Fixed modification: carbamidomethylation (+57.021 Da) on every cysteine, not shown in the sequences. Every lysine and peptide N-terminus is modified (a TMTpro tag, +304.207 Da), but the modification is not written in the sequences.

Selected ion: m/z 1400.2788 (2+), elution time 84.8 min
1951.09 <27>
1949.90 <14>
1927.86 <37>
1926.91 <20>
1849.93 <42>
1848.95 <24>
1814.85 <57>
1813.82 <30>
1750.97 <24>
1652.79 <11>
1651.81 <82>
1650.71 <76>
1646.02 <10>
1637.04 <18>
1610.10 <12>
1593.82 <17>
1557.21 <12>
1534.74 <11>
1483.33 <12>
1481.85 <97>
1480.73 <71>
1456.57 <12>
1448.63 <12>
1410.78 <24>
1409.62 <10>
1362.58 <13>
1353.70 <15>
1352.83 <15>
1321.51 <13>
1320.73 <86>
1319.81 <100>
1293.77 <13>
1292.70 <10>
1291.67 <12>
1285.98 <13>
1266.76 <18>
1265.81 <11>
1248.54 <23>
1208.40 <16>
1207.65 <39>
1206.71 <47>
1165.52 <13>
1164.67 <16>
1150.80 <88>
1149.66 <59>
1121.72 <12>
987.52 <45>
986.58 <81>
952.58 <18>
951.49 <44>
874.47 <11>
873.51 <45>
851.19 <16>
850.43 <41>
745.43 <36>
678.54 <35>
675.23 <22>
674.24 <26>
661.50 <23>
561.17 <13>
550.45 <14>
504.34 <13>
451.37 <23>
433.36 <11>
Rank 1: QAGIAQLYGIAGSTNVTGDQVK
Reliability: secure
Chemical formula: C110[13C]14H205N29[15N]4O39; Precursor mass error: +0.2 ppm; Bonds covered: 17 of 21; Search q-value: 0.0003; Protein match: Fructose-1,6-bisphosphatase 1 (Fbp1, Q9QXD6); Location: 51-72; Protein's organism: Mus musculus; Order not fixed by the main ion series: Q1-A2, I4-A5, N15-V16, G18-D19
Fragment ions: b10 1319.81; b10 iso1 1320.73; y14 iso1 1651.81; b7 986.58; y14 1650.71; y12 1480.73; b8 1149.66; b9 1206.71; b7 iso1 987.52; b6 873.51; y6 951.49; y5 850.43; b9 iso1 1207.65; b5 745.43; y3 678.54; y15 1813.82; b16 1848.95; y1 451.37; y3-NH3 661.50; y16 1926.91; y6 iso1 952.58; y13 1593.82; y8 1164.67; y10 iso1 1353.70; y10 1352.83; b17 1949.90; y2 550.45; y8 iso1 1165.52; b2 504.34; b3 561.17; a10 1291.67; a8 1121.72; b6 iso1 874.47; y9 1265.81; b13 1534.74; b1 or y1-H2O 433.36; y11 1409.62

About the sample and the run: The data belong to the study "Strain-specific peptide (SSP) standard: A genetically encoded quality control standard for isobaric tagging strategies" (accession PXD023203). The sample is from Mus musculus. Mouse liver proteins digested with trypsin, peptides labelled with TMTpro 16-plex, pooled 1:1 across channels, C18 SPE; Orbitrap Eclipse LC-MS with hrMS2, SPS-MS3 or RTS-MS3 acquisition, with or without FAIMS. Recorded for this sample: material: liver; mixed channels: liver from 8 mouse strains (129S1/SvImJ, A/J, C57BL/6J, CAST/EiJ, NOD/ShiLtJ, NZO/HlLtJ, PWK/PhJ, WSB/EiJ). Protease: trypsin. Run on Orbitrap Eclipse, fragmented with CID. Fragments were measured at unit resolution, so match them within 0.5 m/z.